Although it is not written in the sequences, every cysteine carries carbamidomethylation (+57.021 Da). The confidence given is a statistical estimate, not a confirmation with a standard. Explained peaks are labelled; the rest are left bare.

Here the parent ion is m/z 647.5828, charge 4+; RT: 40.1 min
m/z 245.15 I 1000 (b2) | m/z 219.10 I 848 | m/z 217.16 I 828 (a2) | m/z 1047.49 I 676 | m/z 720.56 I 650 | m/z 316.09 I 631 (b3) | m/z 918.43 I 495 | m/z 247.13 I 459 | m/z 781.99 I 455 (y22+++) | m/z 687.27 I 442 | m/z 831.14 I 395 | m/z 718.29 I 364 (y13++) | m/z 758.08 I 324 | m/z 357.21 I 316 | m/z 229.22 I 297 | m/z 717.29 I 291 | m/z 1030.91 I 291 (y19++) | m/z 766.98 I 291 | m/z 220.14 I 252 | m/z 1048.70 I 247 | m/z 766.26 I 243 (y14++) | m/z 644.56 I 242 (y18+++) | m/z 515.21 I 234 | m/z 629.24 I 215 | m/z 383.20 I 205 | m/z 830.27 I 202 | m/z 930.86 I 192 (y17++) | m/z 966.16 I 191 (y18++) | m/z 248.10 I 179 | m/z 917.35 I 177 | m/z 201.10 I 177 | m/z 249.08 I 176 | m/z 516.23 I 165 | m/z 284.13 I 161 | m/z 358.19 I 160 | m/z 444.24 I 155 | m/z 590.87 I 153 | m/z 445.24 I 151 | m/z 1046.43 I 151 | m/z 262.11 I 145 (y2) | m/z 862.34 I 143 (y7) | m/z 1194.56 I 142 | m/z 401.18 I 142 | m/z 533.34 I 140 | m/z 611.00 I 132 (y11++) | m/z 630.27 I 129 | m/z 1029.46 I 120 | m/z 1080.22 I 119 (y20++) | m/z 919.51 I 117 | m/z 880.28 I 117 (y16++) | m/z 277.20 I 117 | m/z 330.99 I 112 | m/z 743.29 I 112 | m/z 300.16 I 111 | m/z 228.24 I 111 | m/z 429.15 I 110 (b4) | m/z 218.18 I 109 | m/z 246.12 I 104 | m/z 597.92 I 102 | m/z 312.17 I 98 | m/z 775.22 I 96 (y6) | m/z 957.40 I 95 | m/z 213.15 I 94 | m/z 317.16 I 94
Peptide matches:
1. DEAIVEATVKPVDASSLSDRIEDK (confidence 99%)
Modifications: none | Chemical formula: C109H183N29O43 | Monoisotopic mass: 2586.3025 Da | Precursor error: -0.1 ppm | Explained intensity: 33% | Bonds covered: 13 of 23 | Organism: Bacillus subtilis | Order not shown by the fragments: D1-E2, V9-K10, V12-D13, A14-L17, D19-E22, D23-K24

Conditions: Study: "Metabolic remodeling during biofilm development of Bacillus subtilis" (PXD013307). Sample from Bacillus subtilis subsp. subtilis NCIB 3610 = ATCC 6051 = DSM 10. Conditions of this sample: strain: NCIB 3610; material: pellicle biofilm cells; time: 28 h. Digestion was done with trypsin. Fragmented using HCD. Fragments were measured at unit resolution, so match them within 0.5 m/z.